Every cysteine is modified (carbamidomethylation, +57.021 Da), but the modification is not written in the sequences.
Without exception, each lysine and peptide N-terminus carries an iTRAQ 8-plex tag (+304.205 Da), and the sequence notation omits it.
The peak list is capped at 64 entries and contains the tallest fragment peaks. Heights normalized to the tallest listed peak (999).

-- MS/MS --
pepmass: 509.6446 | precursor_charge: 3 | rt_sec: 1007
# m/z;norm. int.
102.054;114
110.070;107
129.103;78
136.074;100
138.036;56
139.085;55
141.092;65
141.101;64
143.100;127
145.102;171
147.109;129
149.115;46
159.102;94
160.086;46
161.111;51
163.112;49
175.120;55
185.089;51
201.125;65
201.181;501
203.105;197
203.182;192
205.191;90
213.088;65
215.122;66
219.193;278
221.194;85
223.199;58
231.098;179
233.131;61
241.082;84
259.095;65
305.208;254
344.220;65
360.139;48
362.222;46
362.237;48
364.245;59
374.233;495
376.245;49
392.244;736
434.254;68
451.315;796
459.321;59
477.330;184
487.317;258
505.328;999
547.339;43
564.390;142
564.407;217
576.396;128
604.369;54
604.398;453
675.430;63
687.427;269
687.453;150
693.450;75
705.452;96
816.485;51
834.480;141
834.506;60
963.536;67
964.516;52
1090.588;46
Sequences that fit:
* SLVTEELK [moderate]
* SLVTEEIK [very low]
Leucine and isoleucine cannot be told apart here.
Precursor neutral mass: 1525.912 Da
Explained peaks under the best match: y1 (451.315) | y2 (564.407) | y3 (693.450) | b1 (392.244) | b2 (505.328) | b3 (604.398) | b4 (705.452) | b5 (834.480) | b6 (963.536) | y3-H2O (675.430) | b2-H2O (487.317) | b4-H2O (687.427) | b5-H2O (816.485) | a1 (364.245) | a2 (477.330) | a3 (576.396) | int VT (201.125) | int TE-CO (203.105) | int TE-H2O (213.088) | int TE (231.098) | int EE-H2O (241.082) | int EE (259.095) | int TEE (360.139) | E immonium (102.054)

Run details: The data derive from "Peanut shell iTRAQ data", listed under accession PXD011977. Origin (species): Arachis hypogaea. Conditions of this sample: run type: fraction series; material: shell; extract: high-pH reversed-phase peptide fraction; itraq channels: mixed treatment conditions. The digestion used trypsin. Measured on TripleTOF 5600.